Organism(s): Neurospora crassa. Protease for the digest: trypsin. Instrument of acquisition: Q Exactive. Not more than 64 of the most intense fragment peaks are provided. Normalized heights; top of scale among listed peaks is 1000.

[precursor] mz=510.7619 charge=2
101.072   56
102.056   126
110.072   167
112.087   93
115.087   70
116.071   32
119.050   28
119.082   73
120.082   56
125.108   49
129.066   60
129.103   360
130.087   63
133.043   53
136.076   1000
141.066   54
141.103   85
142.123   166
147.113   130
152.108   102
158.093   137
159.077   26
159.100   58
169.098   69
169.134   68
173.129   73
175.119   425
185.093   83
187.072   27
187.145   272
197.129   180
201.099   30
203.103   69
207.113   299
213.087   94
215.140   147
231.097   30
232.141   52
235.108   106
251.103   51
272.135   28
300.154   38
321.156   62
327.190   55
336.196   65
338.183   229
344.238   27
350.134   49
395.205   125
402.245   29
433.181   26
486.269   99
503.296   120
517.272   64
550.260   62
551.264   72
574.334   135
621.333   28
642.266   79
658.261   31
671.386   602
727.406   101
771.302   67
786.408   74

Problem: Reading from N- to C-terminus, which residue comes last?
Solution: R (arginine).

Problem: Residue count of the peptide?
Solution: 9 amino acid residues.

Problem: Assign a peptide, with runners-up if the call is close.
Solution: YADPATINR
Estimated confidence: 99%

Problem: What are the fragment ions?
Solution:
imm(Y) 136.076
y6 671.386
y1 175.119
a2 207.113
internal TI-CO 187.145
internal TI-H2O 197.129
internal TI 215.140
y1-NH3 158.093
y5 574.334
y4 503.296
b2 235.108
y4-NH3 486.269
internal DP 213.087
imm(R-NH3) 112.087
internal PA-CO 141.103
internal DP-CO 185.093
y7 786.408
internal PA 169.098
y6++ 336.196
y6-H2O++ 327.190
b3 350.134
y3 402.245
y2-NH3 272.135
internal AD 187.072
internal AD-CO 159.077

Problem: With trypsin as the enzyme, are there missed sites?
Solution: It has none.

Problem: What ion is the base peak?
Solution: m/z 136.076: imm(Y), the immonium ion of tyrosine.

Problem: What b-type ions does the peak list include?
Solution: b2 and b3.